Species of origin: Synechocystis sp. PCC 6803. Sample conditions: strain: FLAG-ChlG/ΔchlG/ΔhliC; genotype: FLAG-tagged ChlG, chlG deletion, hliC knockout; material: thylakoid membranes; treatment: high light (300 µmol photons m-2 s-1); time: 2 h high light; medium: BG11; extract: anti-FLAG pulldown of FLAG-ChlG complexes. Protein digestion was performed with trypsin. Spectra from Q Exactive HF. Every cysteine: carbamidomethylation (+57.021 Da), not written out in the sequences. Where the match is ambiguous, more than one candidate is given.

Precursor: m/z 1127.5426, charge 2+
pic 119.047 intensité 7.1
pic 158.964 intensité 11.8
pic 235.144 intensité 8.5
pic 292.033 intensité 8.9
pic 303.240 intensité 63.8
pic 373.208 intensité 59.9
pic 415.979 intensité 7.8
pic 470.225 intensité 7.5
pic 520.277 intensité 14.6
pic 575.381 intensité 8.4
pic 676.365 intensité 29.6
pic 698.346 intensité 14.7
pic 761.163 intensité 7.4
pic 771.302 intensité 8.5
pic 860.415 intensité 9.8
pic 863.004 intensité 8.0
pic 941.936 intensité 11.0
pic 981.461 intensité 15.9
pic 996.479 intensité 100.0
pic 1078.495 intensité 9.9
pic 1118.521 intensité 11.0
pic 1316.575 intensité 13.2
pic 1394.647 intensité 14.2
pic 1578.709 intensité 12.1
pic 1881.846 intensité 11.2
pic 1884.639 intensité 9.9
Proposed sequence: VYPSGEVQYLHPADGVFPEK plus a sodium ion in place of a proton (+21.982 Da), site not determined [40%]
Interpreted peaks:
373.208,y3
520.277,y4
676.365,y6
981.461,y9
1118.521,y10
1394.647,y12
996.479,y18++
860.415,b8
1578.709,b14
1881.846,b17
235.144,a2
470.225,PSGEV internal